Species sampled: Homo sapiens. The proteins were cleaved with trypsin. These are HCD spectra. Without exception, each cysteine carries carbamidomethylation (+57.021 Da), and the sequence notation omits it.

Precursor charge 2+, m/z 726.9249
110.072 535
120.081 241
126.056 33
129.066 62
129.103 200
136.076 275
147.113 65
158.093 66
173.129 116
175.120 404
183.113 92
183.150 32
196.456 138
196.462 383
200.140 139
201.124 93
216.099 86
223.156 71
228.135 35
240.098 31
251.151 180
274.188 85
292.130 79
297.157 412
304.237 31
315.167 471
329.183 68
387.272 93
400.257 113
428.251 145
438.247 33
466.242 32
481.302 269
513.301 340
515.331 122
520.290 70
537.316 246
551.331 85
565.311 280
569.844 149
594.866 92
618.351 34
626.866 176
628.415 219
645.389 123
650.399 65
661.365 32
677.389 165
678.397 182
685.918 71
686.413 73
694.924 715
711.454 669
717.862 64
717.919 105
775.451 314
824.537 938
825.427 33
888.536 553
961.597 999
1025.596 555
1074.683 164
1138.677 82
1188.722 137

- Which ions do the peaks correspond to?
  175.120: y1 +R
274.188: y2 +V
387.272: y3 +L
515.331: y4 +Q
628.415: y5 +L
775.451: y6 +M[Oxidation]
888.536: y7 +L
1025.596: y8 +H
513.301: y8++
1138.677: y9 +L
569.844: y9++
626.866: y10++ +N
677.389: y11++ +T
201.124: b2 +VT
315.167: b3 +N
428.251: b4 +L
565.311: b5 +H
678.397: b6 +L
825.427: b7 +M[Oxidation]
158.093: y1-NH3
711.454: y6-CH4SO
824.537: y7-CH4SO
961.597: y8-CH4SO
481.302: y8-CH4SO++
1074.683: y9-CH4SO
1188.722: y10-CH4SO
594.866: y10-CH4SO++
618.351: y10-NH3++
645.389: y11-CH4SO++
183.113: b2-H2O
297.157: b3-H2O
661.365: b6-NH3
173.129: a2
400.257: a4
537.316: a5
650.399: a6
694.924: p-CH4SO++
717.919: p-H2O++
200.140: internal NL-CO
216.099: internal TN
223.156: internal LH-CO
228.135: internal NL
251.151: internal LH
329.183: internal TNL
466.242: internal TNLH
110.072: immonium H

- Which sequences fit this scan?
  VTNLHLM[Oxidation]LQLVR
Estimated confidence: almost certain, 99%

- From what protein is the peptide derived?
  General vesicular transport factor p115 (USO1, O60763), residues 277 to 288.

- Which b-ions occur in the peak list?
  b2, b3, b4, b5, b6 and b7.

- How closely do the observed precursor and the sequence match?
  The deviation from the calculated m/z of 726.9214 is +4.8 ppm.

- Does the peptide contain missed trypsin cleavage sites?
  Zero.